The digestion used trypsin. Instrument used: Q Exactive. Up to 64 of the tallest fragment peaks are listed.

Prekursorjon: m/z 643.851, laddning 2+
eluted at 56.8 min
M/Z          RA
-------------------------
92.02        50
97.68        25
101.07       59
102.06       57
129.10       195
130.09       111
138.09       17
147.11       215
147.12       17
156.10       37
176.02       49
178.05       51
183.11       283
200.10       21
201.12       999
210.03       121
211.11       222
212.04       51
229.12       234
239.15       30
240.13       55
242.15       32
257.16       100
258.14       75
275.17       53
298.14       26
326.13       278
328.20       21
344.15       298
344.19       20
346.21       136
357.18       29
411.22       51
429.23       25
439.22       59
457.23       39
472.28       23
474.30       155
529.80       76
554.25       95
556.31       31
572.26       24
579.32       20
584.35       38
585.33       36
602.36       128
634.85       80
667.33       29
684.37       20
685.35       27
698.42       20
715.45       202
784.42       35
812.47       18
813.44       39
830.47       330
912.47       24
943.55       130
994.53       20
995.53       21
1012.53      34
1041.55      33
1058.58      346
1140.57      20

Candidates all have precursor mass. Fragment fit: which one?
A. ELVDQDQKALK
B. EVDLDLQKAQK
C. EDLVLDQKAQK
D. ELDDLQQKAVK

Candidate B, EVDLDLQKAQK. Matched b and y fragment ions: 5 for A, 17 for B, 11 for C and 3 for D.

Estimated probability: 0.99
Annotated peaks:
  101.07 immonium Q
  102.06 a1
  129.10 y1-18
  130.09 y1-17
  147.11 y1
  200.10 AQ internal
  201.12 a2
  211.11 b2-18
  229.12 b2
  242.15 LQ internal
  257.16 y2-18
  258.14 y2-17
  275.17 y2
  326.13 b3-18
  328.20 y3-18
  344.15 b3
  346.21 y3
  357.18 DLQ internal
  429.23 a4
  439.22 b4-18
  457.23 b4
  472.28 y8(2+)
  474.30 y4
  529.80 y9(2+)
  554.25 b5-18
  572.26 b5
  579.32 y10(2+)
  585.33 y5-17
  602.36 y5
  634.85 parent-18(2+)
  667.33 b6-18
  698.42 y6-17
  715.45 y6
  812.47 y7-18
  813.44 y7-17
  830.47 y7
  943.55 y8
  994.53 b9-18
  995.53 b9-18 iso1
  1012.53 b9
  1041.55 y9-17
  1058.58 y9